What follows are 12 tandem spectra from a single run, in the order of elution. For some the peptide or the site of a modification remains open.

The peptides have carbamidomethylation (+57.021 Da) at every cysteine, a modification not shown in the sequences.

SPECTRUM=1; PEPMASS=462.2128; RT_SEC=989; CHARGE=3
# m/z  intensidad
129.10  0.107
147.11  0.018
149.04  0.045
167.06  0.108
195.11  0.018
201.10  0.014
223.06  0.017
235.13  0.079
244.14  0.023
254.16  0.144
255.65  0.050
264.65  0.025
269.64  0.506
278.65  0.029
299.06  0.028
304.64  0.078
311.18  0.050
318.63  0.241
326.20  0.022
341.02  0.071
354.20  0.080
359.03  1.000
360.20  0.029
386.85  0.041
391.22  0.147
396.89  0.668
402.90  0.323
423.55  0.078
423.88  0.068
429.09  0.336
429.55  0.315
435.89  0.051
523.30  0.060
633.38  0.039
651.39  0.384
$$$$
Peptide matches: {"SRS(ph)RS(ph)PGRPPK": 0.80, "S(ph)RSRS(ph)PGRPPK": 0.10}
Labelled peaks, taking the likeliest candidate: y(6) (651.39), precursor-H3PO4³⁺ (429.55), b(5)-H3PO4²⁺ (318.63), y(1)-H2O (129.10), b(4)-H3PO4²⁺ (235.13), internal-PGR (311.18), b(2) (244.14), y(6)²⁺ (326.20), y(1) (147.11)

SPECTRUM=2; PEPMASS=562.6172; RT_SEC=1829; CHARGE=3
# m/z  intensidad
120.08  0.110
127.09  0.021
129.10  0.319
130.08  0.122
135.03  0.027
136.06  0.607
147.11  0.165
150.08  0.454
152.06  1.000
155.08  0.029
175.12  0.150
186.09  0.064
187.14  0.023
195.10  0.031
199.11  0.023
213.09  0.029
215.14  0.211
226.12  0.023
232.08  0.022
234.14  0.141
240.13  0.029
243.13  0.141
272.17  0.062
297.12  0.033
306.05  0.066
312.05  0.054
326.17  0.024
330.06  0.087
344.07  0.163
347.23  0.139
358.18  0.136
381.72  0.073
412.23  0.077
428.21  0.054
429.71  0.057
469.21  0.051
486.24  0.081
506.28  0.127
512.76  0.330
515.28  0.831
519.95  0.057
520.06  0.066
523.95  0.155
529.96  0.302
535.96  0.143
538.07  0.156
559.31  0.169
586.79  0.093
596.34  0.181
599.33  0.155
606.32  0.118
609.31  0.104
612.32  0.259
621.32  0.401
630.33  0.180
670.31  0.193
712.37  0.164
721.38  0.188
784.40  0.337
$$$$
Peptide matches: {"GPTRPPRPST(ph)PDLSK": 0.80, "GPTRPPRPS(ph)TPDLSK": 0.20}
Labelled peaks, taking the likeliest candidate: b(10)-H3PO4²⁺ (515.28), b(12)-H3PO4²⁺ (621.32), y(1)-H2O (129.10), precursor-H3PO4³⁺ (529.96), b(12)²⁺ (670.31), b(14)-H3PO4²⁺ (721.38), y(5) (559.31), y(1) (147.11), y(2) (234.14), y(3) (347.23), y(1)-NH3 (130.08), b(4) (412.23), b(7)²⁺ (381.72), b(2) (155.08), internal-PDL (326.17), a(2) (127.09)

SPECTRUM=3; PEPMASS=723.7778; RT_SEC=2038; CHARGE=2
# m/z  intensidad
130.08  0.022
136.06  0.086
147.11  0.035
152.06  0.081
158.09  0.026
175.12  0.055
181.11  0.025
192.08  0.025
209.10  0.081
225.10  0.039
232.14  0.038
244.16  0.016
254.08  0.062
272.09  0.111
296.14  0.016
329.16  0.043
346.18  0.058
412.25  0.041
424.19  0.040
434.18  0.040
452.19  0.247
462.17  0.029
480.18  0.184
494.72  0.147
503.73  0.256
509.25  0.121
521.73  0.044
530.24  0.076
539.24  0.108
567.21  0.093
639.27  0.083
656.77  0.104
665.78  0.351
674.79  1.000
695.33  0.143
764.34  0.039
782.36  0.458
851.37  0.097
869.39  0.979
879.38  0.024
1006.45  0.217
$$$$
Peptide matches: {"SS(ph)DAHSSWYNGR": 0.55, "S(ph)SDAHSSWYNGR": 0.45}
Labelled peaks, taking the likeliest candidate: precursor-H3PO4²⁺ (674.79), y(7) (869.39), y(6) (782.36), y(8)²⁺ (503.73), y(8) (1006.45), b(5)-H3PO4 (480.18), y(8)-H2O²⁺ (494.72), y(5) (695.33), y(4) (509.25), b(3)-H3PO4 (272.09), y(9)²⁺ (539.24), y(7)-H2O (851.37), b(6)-H3PO4 (567.21), internal-AH (209.10), y(9)-H2O²⁺ (530.24), y(3) (346.18), y(1) (175.12), y(3)-NH3 (329.16), internal-HS (225.10), y(2) (232.14), y(1)-NH3 (158.09), internal-AH-CO (181.11), internal-AHS (296.14)

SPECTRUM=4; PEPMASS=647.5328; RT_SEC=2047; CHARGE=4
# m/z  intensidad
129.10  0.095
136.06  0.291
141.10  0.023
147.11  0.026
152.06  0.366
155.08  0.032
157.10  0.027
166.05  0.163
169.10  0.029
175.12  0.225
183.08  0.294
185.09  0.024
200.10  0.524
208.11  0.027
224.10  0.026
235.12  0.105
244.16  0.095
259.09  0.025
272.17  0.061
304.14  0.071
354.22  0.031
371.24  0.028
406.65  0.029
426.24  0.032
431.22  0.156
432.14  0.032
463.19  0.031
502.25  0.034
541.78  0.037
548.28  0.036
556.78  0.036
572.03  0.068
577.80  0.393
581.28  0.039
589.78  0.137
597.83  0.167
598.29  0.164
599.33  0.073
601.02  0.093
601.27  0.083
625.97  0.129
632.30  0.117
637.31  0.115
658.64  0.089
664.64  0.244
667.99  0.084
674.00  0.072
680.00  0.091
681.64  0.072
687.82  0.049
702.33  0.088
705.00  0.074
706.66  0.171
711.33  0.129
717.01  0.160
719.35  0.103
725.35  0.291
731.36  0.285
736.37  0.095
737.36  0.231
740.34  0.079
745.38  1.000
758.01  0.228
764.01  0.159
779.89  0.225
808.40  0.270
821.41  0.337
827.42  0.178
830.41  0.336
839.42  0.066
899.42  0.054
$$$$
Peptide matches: {"AQATGS(ph)PHTS(ph)PTHGGGRPMPMPVR": 0.75, "AQAT(ph)GSPHTS(ph)PTHGGGRPMPMPVR": 0.15}
Labelled peaks, taking the likeliest candidate: y(14)²⁺ (745.38), b(2) (200.10), y(11)²⁺ (577.80), y(16)-H3PO4²⁺ (830.41), b(2)-NH3 (183.08), y(18)³⁺ (664.64), y(1) (175.12), y(15)-H3PO4²⁺ (779.89), y(7) (827.42), y(12)³⁺ (431.22), internal-PH (235.12), y(14)-H2O²⁺ (736.37), y(5) (599.33), y(3)-NH3 (354.22), b(8)-H2O²⁺ (406.65), y(3) (371.24)

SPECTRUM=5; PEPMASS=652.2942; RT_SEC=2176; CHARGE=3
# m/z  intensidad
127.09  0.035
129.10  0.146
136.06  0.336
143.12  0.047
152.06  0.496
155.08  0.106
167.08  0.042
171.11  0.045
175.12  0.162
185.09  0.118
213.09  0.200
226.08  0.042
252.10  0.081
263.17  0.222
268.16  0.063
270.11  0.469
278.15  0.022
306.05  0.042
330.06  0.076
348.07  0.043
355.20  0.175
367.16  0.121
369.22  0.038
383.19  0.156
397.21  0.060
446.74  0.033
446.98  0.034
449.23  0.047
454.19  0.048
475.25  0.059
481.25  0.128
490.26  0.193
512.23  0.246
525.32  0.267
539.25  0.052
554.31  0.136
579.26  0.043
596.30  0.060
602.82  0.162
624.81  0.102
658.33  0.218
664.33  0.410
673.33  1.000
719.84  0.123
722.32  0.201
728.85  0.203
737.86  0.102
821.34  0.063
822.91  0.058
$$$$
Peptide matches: {"DPGLEPGPDSPGGSS(ph)PPRR": 0.75, "DPGLEPGPDSPGGS(ph)SPPRR": 0.15, "DPGLEPGPDS(ph)PGGSSPPRR": 0.10}
Labelled peaks, taking the likeliest candidate: y(14)-H3PO4²⁺ (673.33), b(3) (270.11), y(4) (525.32), b(5) (512.23), y(4)²⁺ (263.17), y(14)²⁺ (722.32), b(2) (213.09), y(10)-H3PO4²⁺ (490.26), a(4) (355.20), y(1) (175.12), b(4) (383.19), internal-PGPD (367.16), a(2) (185.09), internal-PG (155.08), y(15)-H3PO4²⁺ (737.86), y(13)-H3PO4²⁺ (624.81), b(3)-H2O (252.10), internal-PGL (268.16), internal-PGLE (397.21), y(12)-H3PO4²⁺ (596.30), y(17)-H3PO4²⁺ (822.91), y(10)²⁺ (539.25), internal-PGPDS (454.19), internal-GL-CO (143.12), internal-GL (171.11), internal-PG-CO (127.09), y(9)-H3PO4²⁺ (446.74)

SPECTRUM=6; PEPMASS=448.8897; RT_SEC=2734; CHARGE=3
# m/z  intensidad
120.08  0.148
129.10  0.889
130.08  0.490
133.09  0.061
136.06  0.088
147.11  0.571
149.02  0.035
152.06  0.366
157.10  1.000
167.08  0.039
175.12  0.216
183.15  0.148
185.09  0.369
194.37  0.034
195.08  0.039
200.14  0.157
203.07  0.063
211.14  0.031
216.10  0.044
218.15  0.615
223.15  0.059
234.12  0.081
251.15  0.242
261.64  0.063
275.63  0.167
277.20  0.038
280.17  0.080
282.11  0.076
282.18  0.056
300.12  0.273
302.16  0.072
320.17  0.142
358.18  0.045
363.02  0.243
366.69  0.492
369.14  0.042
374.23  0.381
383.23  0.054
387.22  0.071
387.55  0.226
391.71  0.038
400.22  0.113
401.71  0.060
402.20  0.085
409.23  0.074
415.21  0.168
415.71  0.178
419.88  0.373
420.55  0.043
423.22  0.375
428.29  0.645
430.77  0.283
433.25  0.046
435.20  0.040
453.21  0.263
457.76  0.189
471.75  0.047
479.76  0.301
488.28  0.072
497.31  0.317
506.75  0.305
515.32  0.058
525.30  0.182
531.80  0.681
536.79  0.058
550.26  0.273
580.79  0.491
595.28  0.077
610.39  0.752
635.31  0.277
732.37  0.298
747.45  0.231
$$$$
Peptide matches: {"SPSDLHIS(ph)PLAK": 0.99}
Labelled peaks: a(2) (157.10), y(1)-H2O (129.10), y(6)-H3PO4 (610.39), y(10)-H3PO4²⁺ (531.80), y(4) (428.29), y(2) (218.15), y(1) (147.11), b(7)-H2O²⁺ (366.69), y(10)²⁺ (580.79), y(1)-NH3 (130.08), y(7)-H3PO4²⁺ (374.23), y(7)²⁺ (423.22), y(11)³⁺ (419.88), b(2) (185.09), y(5)-H3PO4 (497.31), y(8)²⁺ (479.76), b(7)-H2O (732.37), y(8)-H3PO4²⁺ (430.77), internal-PSD (300.12), internal-PSDLH (550.26), internal-SDLH (453.21), internal-LH (251.15), y(7)-H3PO4 (747.45), y(2)-H2O (200.14), internal-PL-CO (183.15), y(5) (595.28), internal-PSD-H2O (282.11), y(9)-H3PO4²⁺ (488.28), internal-SD (203.07), internal-LH-CO (223.15), internal-PLA (282.18), b(4)-H2O (369.14), b(2)-H2O (167.08), internal-PL (211.14)

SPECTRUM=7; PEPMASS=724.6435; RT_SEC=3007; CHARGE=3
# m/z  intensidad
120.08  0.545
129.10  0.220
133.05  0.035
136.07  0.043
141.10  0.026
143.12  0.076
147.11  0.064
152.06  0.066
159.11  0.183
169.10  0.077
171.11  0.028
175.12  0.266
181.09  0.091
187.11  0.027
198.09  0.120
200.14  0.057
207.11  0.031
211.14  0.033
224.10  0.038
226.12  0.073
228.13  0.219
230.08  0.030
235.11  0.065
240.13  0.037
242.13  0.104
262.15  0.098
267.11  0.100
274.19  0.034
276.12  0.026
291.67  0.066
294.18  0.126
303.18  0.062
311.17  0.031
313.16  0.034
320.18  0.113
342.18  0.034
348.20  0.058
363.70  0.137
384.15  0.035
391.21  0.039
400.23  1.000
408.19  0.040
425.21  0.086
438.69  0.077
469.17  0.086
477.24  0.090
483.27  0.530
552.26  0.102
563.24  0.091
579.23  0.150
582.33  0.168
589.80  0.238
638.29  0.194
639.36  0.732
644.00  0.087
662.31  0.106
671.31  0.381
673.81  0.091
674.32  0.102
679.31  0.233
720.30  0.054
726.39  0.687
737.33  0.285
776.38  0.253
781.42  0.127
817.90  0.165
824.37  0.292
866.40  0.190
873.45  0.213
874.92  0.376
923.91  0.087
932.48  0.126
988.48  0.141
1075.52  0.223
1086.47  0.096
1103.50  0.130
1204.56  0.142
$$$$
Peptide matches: {"GGLNT(ph)PLHESDFSGVT(ph)PQR": 0.99}
Labelled peaks: y(3) (400.23), y(6)-H3PO4 (639.36), y(7)-H3PO4 (726.39), imm. F (120.08), y(4)-H3PO4 (483.27), y(12)-H3PO4²⁺ (671.31), y(7) (824.37), y(6) (737.33), y(1) (175.12), y(14)-H3PO4²⁺ (776.38), internal-PLHESD (679.31), y(10)-H3PO4 (1075.52), b(3) (228.13), y(8)-H3PO4 (873.45), y(5)-H3PO4 (582.33), y(11)-H3PO4 (1204.56), b(10)-H3PO4 (988.48), y(7)-H3PO4²⁺ (363.70), b(11)-H3PO4 (1103.50), y(6)-H3PO4²⁺ (320.18), y(5)-H2O (662.31), y(4)-H3PO4²⁺ (242.13), b(11)-H3PO4²⁺ (552.26), internal-HE (267.11), y(4)-H2O (563.24), internal-PLHE (477.24), y(16)-H3PO4²⁺ (923.91), internal-HESD (469.17), b(5)-H3PO4 (425.21), internal-GL-CO (143.12), internal-PQ (226.12), y(5)-H3PO4²⁺ (291.67), internal-FS (235.11), y(2) (303.18), internal-PLH (348.20), a(3) (200.14), y(12)²⁺ (720.30), b(4) (342.18), internal-PL (211.14), internal-FS-CO (207.11), internal-GL (171.11)

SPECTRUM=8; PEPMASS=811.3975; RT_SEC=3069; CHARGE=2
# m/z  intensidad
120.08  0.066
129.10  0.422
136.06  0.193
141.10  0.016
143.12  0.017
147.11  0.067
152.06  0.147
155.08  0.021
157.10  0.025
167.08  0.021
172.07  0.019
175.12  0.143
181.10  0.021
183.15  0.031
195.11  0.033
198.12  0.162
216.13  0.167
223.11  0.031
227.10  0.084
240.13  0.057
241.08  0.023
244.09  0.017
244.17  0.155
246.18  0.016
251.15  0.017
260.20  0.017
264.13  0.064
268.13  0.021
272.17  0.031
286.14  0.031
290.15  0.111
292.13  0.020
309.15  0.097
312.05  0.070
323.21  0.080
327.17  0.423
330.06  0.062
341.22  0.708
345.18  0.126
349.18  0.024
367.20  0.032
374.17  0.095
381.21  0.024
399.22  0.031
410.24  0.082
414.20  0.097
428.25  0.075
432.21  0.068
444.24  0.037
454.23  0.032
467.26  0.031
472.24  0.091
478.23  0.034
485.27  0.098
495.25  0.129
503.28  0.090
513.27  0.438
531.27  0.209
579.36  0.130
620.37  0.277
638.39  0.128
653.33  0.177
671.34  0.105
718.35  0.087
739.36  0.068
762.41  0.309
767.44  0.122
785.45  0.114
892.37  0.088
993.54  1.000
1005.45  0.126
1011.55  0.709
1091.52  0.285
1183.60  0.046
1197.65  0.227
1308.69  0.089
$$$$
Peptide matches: {"SKESVPEFPLS(ph)PPK": 0.98}
Labelled peaks: y(9)-H3PO4 (993.54), y(3) (341.22), b(5)-H2O (513.27), b(3)-H2O (327.17), y(1)-H2O (129.10), precursor-H3PO4²⁺ (762.41), y(9) (1091.52), y(6)-H3PO4 (620.37), b(5) (531.27), b(2) (216.13), b(2)-H2O (198.12), y(2) (244.17), b(3) (345.18), y(7)-H3PO4 (767.44), b(4)-H2O (414.20), internal-PEF (374.17), a(5) (503.28), y(12)-H3PO4 (1308.69), y(6) (718.35), internal-PE (227.10), y(4)-H3PO4 (410.24), y(3)-H2O (323.21), b(7)-H2O (739.36), b(4) (432.21), y(1) (147.11), imm. F (120.08), b(11)-H3PO4 (1183.60), internal-KESV (444.24), internal-PP (195.11)

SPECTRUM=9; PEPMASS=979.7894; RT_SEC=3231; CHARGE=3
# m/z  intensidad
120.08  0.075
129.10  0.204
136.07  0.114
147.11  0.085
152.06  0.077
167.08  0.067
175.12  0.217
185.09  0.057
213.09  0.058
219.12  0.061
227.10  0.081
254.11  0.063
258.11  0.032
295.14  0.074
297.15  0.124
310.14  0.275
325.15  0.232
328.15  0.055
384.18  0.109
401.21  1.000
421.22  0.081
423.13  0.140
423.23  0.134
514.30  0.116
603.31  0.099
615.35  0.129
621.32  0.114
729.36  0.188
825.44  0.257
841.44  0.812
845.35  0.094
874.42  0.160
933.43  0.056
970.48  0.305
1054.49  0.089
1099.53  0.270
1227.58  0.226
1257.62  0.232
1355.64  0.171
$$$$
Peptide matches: {"SS(ph)PAPPDLPTPGSAAGVQQEEPETIPER": 0.80, "S(ph)SPAPPDLPTPGSAAGVQQEEPETIPER": 0.10}
Labelled peaks, taking the likeliest candidate: y(3) (401.21), y(7) (841.44), y(8) (970.48), internal-PPD (310.14), y(9) (1099.53), b(4)-H3PO4 (325.15), b(14)-H3PO4 (1257.62), y(10) (1227.58), y(1) (175.12), y(11) (1355.64), b(4) (423.13), internal-PPDL (423.23), y(5) (615.35), y(4) (514.30), internal-PPDLPT (621.32), y(3)-NH3 (384.18), b(8) (845.35), y(7)²⁺ (421.22), internal-EP (227.10), b(3)-H3PO4 (254.11), internal-PD (213.09), internal-PD-CO (185.09), internal-PET (328.15), internal-QE (258.11)

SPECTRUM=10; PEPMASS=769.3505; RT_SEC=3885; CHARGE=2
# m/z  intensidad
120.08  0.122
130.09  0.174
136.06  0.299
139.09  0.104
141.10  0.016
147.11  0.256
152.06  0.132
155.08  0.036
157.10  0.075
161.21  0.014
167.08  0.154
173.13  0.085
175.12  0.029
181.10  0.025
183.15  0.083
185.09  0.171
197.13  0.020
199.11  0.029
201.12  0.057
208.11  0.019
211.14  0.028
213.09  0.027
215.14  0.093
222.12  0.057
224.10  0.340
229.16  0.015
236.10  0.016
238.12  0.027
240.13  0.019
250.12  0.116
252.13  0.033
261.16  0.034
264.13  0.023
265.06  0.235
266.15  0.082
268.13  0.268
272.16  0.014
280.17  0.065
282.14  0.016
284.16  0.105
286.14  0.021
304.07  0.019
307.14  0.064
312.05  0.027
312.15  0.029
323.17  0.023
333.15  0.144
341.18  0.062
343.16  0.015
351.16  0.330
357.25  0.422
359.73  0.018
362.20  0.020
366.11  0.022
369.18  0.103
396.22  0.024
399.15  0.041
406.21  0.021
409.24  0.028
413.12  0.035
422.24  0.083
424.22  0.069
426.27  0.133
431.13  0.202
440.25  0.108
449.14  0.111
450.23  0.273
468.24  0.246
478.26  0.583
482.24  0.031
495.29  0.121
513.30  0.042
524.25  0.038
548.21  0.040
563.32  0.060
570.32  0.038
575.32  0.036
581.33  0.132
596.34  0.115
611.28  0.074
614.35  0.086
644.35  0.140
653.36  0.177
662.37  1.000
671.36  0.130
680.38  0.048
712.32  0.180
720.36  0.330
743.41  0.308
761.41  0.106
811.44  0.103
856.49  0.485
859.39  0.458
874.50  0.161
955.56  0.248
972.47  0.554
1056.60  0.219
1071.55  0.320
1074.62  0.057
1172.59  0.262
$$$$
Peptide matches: {"S(ph)PTTVLFTSS(ph)PIK": 0.98}
Labelled peaks: y(8) (972.47), y(7) (859.39), y(3) (357.25), precursor-H3PO4²⁺ (720.36), y(9) (1071.55), b(3)-H3PO4 (268.13), y(10) (1172.59), y(1) (147.11), b(5)-H3PO4 (468.24), b(2) (265.06), y(6) (712.32), y(1)-NH3 (130.09), y(8)-H3PO4 (874.50), b(2)-H3PO4 (167.08), y(4)-H3PO4 (426.27), b(6)-H3PO4 (581.33), imm. F (120.08), b(4)-H2O (449.14), y(7)-H3PO4 (761.41), b(4)-H3PO4 (369.18), y(6)-H3PO4 (614.35), y(5) (611.28), y(10)-H3PO4 (1074.62), y(5)-H3PO4 (513.30), b(5)-H2O (548.21), y(4) (524.25), b(3) (366.11), internal-LFT (362.20)

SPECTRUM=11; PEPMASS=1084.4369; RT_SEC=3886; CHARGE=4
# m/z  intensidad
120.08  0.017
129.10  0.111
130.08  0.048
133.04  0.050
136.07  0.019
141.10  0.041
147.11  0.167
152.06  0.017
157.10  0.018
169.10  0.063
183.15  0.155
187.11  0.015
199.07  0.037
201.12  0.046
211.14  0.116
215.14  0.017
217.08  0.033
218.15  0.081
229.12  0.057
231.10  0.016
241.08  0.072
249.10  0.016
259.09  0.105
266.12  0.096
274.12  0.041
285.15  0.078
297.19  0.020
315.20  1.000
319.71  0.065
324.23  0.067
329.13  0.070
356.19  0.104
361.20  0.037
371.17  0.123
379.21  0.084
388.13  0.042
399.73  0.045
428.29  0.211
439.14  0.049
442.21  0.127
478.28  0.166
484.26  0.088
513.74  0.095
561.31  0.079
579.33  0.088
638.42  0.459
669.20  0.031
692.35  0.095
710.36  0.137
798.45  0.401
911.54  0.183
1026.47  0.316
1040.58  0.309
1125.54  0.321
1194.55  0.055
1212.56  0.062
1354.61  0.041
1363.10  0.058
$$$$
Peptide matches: {"HQIVTMSNDVSEEES(ph)EEEEEDS(ph)DEEEVELCPILPAK": 0.60, "HQIVTMSNDVS(ph)EEES(ph)EEEEEDSDEEEVELCPILPAK": 0.15, "HQIVTMSNDVS(ph)EEESEEEEEDS(ph)DEEEVELCPILPAK": 0.10}
Labelled peaks, taking the likeliest candidate: y(3) (315.20), y(6) (638.42), y(7) (798.45), b(10) (1125.54), b(9) (1026.47), y(9) (1040.58), y(4) (428.29), y(8) (911.54), y(1) (147.11), b(4) (478.28), internal-PI-CO (183.15), b(6) (710.36), internal-LCP (371.17), internal-PI (211.14), y(1)-H2O (129.10), internal-EE (259.09), b(2) (266.12), b(6)-H2O (692.35), b(9)²⁺ (513.74), internal-LCPI (484.26), b(5) (579.33), b(3) (379.21), y(2) (218.15), b(5)-H2O (561.31), internal-EE-H2O (241.08), internal-PIL (324.23), y(6)²⁺ (319.71), internal-PA (169.10), b(11) (1212.56), internal-EV (229.12), b(11)-H2O (1194.55), imm. C(cam) (133.04), y(1)-NH3 (130.08), y(2)-NH3 (201.12), y(7)²⁺ (399.73), internal-EEE (388.13), internal-PA-CO (141.10), internal-LC (274.12), internal-SE-H2O (199.07), b(3)-H2O (361.20), internal-SE (217.08), y(3)-H2O (297.19), b(2)-NH3 (249.10), internal-EE-CO (231.10), internal-VS (187.11)

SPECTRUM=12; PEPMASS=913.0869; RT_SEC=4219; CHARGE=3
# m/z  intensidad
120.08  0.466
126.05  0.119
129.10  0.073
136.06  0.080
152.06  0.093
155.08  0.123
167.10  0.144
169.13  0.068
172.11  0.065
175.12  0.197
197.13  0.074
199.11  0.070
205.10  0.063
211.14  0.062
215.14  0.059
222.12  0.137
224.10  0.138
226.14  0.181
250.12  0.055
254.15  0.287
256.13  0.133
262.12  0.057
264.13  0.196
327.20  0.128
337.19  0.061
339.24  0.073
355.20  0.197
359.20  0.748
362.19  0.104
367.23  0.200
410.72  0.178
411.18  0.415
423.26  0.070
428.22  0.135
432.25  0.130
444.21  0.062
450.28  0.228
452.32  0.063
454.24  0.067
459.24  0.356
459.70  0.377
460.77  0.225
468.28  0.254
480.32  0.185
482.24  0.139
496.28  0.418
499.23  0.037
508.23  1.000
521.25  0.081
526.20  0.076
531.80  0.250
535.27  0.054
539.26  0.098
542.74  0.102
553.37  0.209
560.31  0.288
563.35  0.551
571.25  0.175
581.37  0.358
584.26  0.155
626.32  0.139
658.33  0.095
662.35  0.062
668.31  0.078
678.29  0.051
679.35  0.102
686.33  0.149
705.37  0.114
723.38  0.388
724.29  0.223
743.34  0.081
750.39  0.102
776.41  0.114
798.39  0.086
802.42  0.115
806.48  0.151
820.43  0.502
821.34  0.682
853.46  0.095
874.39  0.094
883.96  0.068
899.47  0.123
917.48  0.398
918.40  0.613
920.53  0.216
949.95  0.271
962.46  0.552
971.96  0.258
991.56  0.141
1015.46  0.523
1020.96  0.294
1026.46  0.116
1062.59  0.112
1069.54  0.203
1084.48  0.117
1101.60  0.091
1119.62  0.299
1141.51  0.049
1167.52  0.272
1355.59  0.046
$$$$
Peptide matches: {"TPGVLLPGAGGAAGFGMTS(ph)PPPPTS(ph)PSR": 0.98}
Labelled peaks: y(9)²⁺ (508.23), y(3) (359.20), y(7) (821.34), y(8) (918.40), b(6)-H2O (563.35), y(9) (1015.46), y(8)-H3PO4 (820.43), imm. F (120.08), y(7)²⁺ (411.18), y(9)-H3PO4 (917.48), y(7)-H3PO4 (723.38), y(8)²⁺ (459.70), b(6) (581.37), y(9)-H3PO4²⁺ (459.24), b(14) (1119.62), internal-PGV (254.15), b(5) (468.28), b(5)-H2O (450.28), y(6) (724.29), b(11) (920.53), a(6) (553.37), internal-PGVL (367.23), b(4) (355.20), y(1) (175.12), internal-PGVLL (480.32), y(8)-H3PO4²⁺ (410.72), b(9) (806.48), b(12) (991.56), y(6)-H3PO4 (626.32), y(4)-H3PO4 (428.22), b(3) (256.13), a(4) (327.20), internal-PG (155.08), y(10)-H3PO4 (1084.48), b(13) (1062.59), y(7)-H3PO4²⁺ (362.19), y(10)-H3PO4²⁺ (542.74), b(14)-H2O (1101.60), y(4) (526.20), b(2) (199.11), internal-GF (205.10), internal-LP (211.14), b(4)-H2O (337.19), internal-GFG (262.12), y(9)-H2O²⁺ (499.23)

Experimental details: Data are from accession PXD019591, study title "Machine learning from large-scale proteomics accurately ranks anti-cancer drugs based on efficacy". Sample species: Homo sapiens. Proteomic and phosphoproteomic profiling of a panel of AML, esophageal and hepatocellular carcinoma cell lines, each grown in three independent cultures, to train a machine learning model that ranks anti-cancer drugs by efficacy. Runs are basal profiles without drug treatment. Experimental condition: material: cancer cell line. Proteolytic enzyme: trypsin. Acquired on Q Exactive Plus.